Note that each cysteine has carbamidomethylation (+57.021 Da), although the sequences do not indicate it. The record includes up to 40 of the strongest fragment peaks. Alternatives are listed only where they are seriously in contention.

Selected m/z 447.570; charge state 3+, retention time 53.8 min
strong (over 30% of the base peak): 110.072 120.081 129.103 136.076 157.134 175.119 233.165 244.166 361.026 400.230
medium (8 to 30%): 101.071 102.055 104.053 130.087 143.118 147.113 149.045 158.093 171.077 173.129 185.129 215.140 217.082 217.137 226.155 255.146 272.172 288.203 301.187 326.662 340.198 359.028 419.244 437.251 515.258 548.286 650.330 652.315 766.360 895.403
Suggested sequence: KNPPINEEMLR, 90%
Calculated monoisotopic mass: 1339.6918 Da
Bonds covered: 6 of 10
Source protein: UPF0154 protein SAV1343 (SAV1343, P67290)
Protein positions: 35-45
Organism: Staphylococcus aureus
Ion assignments:
175.119: y1+
419.244: y3+
104.053: imm(M)
340.198: b3+
102.055: imm(E)
548.286: y4+
288.203: y2+
437.251: b4+
158.093: y1-NH3+

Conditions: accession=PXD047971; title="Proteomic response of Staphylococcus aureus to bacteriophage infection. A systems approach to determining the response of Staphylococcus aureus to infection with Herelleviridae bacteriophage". Taxon: Staphylococcus aureus. The proteins had been digested by trypsin. Which instrument? Q Exactive HF.